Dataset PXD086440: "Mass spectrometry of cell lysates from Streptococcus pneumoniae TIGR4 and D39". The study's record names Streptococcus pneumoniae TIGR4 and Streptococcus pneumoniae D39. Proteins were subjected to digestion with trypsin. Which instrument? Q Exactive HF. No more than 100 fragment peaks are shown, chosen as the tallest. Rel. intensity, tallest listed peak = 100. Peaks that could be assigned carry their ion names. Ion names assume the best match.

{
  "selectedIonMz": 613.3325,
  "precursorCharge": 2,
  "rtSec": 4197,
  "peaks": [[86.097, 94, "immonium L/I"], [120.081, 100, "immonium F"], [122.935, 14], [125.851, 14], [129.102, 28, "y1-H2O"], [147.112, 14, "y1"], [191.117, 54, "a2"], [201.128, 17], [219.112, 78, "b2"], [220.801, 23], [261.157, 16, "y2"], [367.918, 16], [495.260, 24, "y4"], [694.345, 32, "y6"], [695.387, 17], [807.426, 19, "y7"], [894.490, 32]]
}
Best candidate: FAISLAQSFNK
Conf.: 99%
PTMs: none
Elemental formula: C57H88N14O16
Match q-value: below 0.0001
From protein: Arginine--tRNA ligase (argS, Q04I94)
Species: Streptococcus pneumoniae
Order taken from the database: F1-A2, I3-S4, A6-Q7, S8-F9